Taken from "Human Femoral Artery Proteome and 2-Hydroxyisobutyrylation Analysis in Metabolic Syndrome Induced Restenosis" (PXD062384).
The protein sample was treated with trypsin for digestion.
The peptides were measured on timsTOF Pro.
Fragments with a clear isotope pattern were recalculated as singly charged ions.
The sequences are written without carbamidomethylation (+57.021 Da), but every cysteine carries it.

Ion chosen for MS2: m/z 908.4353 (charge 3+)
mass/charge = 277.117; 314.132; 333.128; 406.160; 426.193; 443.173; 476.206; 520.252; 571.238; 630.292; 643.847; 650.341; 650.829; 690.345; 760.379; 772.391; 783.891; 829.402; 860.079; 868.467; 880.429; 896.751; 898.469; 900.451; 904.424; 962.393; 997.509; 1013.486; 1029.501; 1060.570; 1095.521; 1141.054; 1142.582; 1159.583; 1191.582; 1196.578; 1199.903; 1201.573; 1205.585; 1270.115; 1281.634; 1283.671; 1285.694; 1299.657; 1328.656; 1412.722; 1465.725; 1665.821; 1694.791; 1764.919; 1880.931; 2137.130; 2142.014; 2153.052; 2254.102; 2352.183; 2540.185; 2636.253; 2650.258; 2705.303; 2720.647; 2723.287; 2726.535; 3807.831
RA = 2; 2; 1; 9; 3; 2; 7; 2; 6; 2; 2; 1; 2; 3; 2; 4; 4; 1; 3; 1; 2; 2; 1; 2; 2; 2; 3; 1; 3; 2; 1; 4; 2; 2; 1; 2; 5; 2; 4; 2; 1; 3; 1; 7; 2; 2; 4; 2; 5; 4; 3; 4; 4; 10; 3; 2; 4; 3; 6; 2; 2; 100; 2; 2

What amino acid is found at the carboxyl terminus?
It is lysine (K).

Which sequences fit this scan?
SPEEQCLDVVTHWIQEGEEGRPK [probable]

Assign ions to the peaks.
b_3 at 314.13; b_4 at 443.17; b_5 at 571.24; y_7 at 772.39; y_13^2+ at 783.89; y_9 at 1029.50; y_19^2+ at 1141.05; y_10 at 1142.58; y_20-18^2+ at 1196.58; y_20^2+ at 1205.59; y_21^2+ at 1270.12; y_11 at 1328.66; y_12 at 1465.73; y_14 at 1665.82; b_14 at 1694.79; y_15 at 1764.92; y_18 at 2153.05; y_22 at 2636.25; prec at 2723.29

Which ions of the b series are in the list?
b3, b4, b5 and b14.

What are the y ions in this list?
y7, y9, y10, y11, y12, y13, y14, y15, y18, y19, y20, y21 and y22.

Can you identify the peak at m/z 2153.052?
The peak at m/z 2153.052 belongs to y_18, i.e. the last 18 residues (CLDVVTHWIQEGEEGRPK), charge 1+.

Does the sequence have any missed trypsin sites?
None present.